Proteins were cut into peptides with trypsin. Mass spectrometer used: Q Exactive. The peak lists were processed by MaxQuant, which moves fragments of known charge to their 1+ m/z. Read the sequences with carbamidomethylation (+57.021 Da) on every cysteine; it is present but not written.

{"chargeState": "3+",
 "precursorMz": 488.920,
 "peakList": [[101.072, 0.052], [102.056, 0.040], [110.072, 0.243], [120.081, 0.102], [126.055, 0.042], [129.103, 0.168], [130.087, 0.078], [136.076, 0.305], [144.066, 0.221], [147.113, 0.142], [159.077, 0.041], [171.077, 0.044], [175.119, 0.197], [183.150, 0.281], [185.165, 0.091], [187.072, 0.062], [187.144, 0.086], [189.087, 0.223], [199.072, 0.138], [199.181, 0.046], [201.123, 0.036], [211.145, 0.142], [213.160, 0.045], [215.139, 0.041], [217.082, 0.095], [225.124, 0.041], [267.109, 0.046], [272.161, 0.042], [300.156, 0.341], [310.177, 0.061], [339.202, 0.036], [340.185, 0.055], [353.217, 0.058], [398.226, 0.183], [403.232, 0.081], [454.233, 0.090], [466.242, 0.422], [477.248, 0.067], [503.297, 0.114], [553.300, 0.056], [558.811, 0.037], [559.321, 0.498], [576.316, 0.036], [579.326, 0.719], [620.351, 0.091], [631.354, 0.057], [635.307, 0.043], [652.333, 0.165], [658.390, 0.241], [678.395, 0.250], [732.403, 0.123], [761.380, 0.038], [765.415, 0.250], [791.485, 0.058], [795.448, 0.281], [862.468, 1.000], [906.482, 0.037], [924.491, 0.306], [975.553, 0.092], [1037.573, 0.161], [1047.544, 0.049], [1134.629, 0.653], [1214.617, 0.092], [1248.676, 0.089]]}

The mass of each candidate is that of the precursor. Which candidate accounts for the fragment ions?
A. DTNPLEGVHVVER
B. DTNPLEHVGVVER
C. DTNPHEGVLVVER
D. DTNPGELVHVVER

(B)
b and y ion matches: 9 for A, 11 for B, 6 for C and 6 for D.

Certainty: 99%
Ions assigned: y10 (1134.629) | y5 (559.321) | y8 (924.491) | y7 (795.448) | imm(H) (110.072) | y6 (658.390) | a2 (189.087) | y1 (175.119) | y7++ (398.226) | y9 (1037.573) | b2-H2O (199.072) | b2 (217.082) | y8-NH3++ (454.233) | y11 (1248.676) | y3 (403.232) | internal PLEH (477.248) | internal PLE (340.185) | imm(E) (102.056) | y8-H2O (906.482) | y10-H2O++ (558.811) | internal PLEHV (576.316)